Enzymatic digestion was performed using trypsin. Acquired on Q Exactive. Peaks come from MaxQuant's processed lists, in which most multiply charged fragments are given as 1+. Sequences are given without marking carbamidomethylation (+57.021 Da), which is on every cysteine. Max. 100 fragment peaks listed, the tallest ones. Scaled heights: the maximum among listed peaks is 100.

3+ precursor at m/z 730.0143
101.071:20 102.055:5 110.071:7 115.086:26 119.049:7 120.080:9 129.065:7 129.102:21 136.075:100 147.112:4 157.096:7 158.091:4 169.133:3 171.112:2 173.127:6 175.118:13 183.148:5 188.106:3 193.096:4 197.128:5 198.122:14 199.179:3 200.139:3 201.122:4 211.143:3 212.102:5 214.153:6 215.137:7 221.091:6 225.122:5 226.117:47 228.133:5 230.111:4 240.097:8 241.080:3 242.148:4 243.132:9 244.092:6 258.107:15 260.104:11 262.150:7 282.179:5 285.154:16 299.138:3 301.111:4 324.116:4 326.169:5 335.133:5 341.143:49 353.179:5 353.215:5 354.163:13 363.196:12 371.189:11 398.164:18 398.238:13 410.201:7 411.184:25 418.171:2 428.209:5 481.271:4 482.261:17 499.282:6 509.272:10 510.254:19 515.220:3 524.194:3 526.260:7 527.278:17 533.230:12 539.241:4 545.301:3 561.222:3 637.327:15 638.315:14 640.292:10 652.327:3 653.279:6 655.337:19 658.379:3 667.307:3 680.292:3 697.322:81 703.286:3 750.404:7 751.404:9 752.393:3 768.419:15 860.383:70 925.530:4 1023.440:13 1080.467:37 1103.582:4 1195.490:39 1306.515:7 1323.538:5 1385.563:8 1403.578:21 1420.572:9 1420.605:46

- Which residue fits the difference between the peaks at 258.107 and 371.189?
  Observed 113.082, residue mass 113.084, matched to leucine or isoleucine (L/I).

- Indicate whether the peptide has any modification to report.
  No modification to report.

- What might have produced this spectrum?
  QELGVQIPQDGYYGNYTSR
Match confidence: 99%
Not ruled out: none in contention

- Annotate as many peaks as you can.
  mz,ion
101.071,a(1)
102.055,imm E
129.102,GV-CO internal
136.075,imm Y
157.096,GV internal
158.091,y(1)-NH3
171.112,LG internal
175.118,y(1)
183.148,IP-CO internal
193.096,GY-CO internal
198.122,PQ-CO internal
200.139,VQ-CO internal
211.143,IP internal
214.153,QI-CO internal
215.137,EL-CO internal
221.091,GY internal
225.122,EL-H2O internal
226.117,PQ internal
228.133,VQ internal
230.111,a(2)
240.097,b(2)-H2O
241.080,b(2)-NH3
242.148,QI internal
243.132,EL internal
244.092,QD internal
258.107,b(2)
262.150,y(2)
285.154,GVQ internal
301.111,QDG internal
335.133,YGN internal
341.143,PQD internal
353.179,b(3)-H2O
354.163,b(3)-NH3
363.196,y(3)
371.189,b(3)
398.164,PQDG internal
398.238,LGVQ internal
410.201,b(4)-H2O
411.184,b(4)-NH3
428.209,b(4)
499.282,a(5)
509.272,b(5)-H2O
510.254,b(5)-NH3
526.260,y(4)
527.278,b(5)
561.222,PQDGY internal
637.327,b(6)-H2O
638.315,b(6)-NH3
653.279,y(11)-H2O++
655.337,b(6)
680.292,y(6)-NH3
697.322,y(6)
750.404,b(7)-H2O
768.419,b(7)
860.383,y(7)
1023.440,y(8)
1080.467,y(9)
1195.490,y(10)
1306.515,y(11)-NH3
1323.538,y(11)
1403.578,y(12)-NH3
1420.605,y(12)

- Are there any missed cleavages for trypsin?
  The peptide contains none.